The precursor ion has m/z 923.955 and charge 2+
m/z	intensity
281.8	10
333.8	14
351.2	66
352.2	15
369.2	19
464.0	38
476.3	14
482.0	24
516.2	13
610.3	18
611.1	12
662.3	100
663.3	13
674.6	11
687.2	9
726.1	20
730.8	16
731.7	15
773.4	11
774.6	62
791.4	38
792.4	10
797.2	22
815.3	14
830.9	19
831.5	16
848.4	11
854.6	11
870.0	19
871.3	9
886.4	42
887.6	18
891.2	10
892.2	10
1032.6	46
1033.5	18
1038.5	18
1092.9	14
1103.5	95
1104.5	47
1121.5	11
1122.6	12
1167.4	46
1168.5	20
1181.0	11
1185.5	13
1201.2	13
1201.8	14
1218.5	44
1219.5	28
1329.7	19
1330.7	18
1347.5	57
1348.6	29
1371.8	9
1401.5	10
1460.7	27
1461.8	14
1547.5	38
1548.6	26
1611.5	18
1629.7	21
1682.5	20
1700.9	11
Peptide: [Carbamidomethyl]-EISIEDAKLEGEEEAK
Confidence: likely
Next best: E[Carbamidomethyl]ISIEDAKLEGEEEAK (unlikely)
The doubt is over which residue is modified.
Organism: Mus musculus; Neutral mass: 1845.895 Da
Labelled peaks (top candidate): 662.3 y(6)+ | 1103.5 y(10)+ | 774.6 y(14)++ | 1347.5 y(12)+ | 1104.5 y(10)+ isotope | 1032.6 y(9)+ | 1167.4 b(10)-H2O+ | 1218.5 y(11)+ | 1547.5 y(14)+ | 791.4 y(7)+ | 1348.6 y(12)+ isotope | 1219.5 y(11)+ isotope | 1460.7 y(13)+ | 1548.6 y(14)+ isotope | 482.0 b(4)-H2O+ | 797.2 b(7)-H2O+ | 1629.7 b(14)+ | 726.1 b(6)-H2O+ | 369.2 b(3)-H2O+ | 830.9 y(15)++ | 1038.5 b(9)-H2O+ | 1611.5 b(14)-H2O+ | 1033.5 y(9)+ isotope | 730.8 y(13)++ | 476.3 y(4)+ | 1461.8 y(13)+ isotope | 815.3 b(7)+ | 1185.5 b(10)+ | 663.3 y(6)+ isotope | 1700.9 b(15)+ | 773.4 y(7)-H2O+ | 792.4 y(7)+ isotope | 1371.8 b(12)+

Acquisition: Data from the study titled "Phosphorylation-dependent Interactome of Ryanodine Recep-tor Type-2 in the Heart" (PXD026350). Sample species: Mus musculus. Cleaved with trypsin. The fragmentation method was CID, and the measurements were made on LTQ Orbitrap Discovery. Expect fragment mass errors of up to 0.5 m/z.